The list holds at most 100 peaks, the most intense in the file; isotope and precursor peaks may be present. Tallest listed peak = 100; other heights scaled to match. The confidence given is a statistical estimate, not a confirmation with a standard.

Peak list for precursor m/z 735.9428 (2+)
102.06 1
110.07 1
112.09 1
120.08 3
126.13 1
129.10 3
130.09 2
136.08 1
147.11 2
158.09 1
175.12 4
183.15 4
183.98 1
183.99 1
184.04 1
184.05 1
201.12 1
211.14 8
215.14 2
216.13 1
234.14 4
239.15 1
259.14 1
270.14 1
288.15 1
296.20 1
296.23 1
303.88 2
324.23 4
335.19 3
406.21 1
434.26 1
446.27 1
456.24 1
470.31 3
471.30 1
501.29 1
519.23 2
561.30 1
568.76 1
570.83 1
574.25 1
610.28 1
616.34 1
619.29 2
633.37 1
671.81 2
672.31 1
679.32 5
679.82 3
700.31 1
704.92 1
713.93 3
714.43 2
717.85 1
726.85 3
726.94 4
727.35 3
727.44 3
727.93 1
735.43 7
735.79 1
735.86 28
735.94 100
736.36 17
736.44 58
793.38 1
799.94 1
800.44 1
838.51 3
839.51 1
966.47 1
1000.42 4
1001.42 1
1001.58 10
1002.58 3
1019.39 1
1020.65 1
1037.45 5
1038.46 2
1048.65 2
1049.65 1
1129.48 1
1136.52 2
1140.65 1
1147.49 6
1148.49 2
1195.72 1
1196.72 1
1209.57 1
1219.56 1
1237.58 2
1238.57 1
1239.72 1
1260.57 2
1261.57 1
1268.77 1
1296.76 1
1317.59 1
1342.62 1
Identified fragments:
m/z 735.94: p++
m/z 736.44: p++ isotope
m/z 1001.58: y9
m/z 726.94: p-H2O++
m/z 175.12: y1
m/z 727.44: p-H2O++ isotope
m/z 838.51: b8
m/z 1002.58: y9 isotope
m/z 470.31: b4
m/z 120.08: F immonium
m/z 1048.65: b10
m/z 215.14: b2
m/z 633.37: y5
m/z 1140.65: y10-NH3
m/z 570.83: y10-NH3++
m/z 1195.72: b11
m/z 259.14: y2-NH3
m/z 1296.76: b12
m/z 406.21: y3-NH3
m/z 1268.77: a12
m/z 501.29: y9++
m/z 1020.65: a10
m/z 616.34: y5-NH3
m/z 296.20: b3-H2O
m/z 1196.72: b11 isotope
m/z 1239.72: y11-NH3
m/z 112.09: R-NH3 immonium
m/z 839.51: b8 isotope
m/z 1049.65: b10 isotope
m/z 158.09: y1-NH3
Top hit: LTVRPSLAPLFTR - confident
Modified residues: none; Mass error: -0.5 ppm; Cleavages seen: 6 of 12; Species: Homo sapiens; Precursor neutral mass: 1469.871 Da; Order taken from the database: L1-T2, V3-R4, P5-A8, P9-L10

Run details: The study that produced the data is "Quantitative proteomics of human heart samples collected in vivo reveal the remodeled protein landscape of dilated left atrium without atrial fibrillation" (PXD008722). The origin of the sample is Homo sapiens. Recorded for this sample: material: right atrium biopsy; clinical group: mitral valve regurgitation; fraction: 7. Cleaved with trypsin. Peptides were fragmented with HCD and the spectra were recorded on Q Exactive.